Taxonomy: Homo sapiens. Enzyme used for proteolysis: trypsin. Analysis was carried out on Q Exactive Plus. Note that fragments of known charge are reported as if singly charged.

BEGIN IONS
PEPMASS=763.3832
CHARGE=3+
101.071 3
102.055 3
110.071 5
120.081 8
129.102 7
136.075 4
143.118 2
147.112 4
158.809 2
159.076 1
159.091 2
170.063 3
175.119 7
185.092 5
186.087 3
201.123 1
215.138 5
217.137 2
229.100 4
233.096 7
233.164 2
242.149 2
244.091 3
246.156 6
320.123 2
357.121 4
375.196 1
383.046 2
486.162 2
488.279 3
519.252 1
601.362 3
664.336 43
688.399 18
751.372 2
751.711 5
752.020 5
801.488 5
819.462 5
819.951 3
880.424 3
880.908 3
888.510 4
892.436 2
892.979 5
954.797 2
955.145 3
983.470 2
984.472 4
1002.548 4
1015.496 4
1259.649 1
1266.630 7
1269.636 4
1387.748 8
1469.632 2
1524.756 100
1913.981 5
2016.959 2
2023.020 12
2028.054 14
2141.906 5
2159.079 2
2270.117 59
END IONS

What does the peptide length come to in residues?
Number of residues: 19.

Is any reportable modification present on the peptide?
None to report.

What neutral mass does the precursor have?
2287.128 Da; that is (m/z − 1.00728) times 3.

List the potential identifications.
EMNEFIHKEQNSLSLLEAR
Assignment confidence: 0.99

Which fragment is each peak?
immonium Q at 101.071 | a1 at 102.055 | immonium H at 110.071 | immonium F at 120.081 | y1 at 175.119 | a2 at 233.096 | y2 at 246.156 | b3-H2O at 357.121 | y3 at 375.196 | b4-H2O at 486.162 | y4 at 488.279 | y5 at 601.362 | y6 at 688.399 | y7 at 801.488 | y14++ at 819.462 | y8 at 888.510 | y15++ at 892.979 | y9 at 1002.548 | y11 at 1259.649 | y12 at 1387.748 | b12-H2O at 1469.632 | y16 at 1913.981 | y17 at 2028.054 | y18 at 2159.079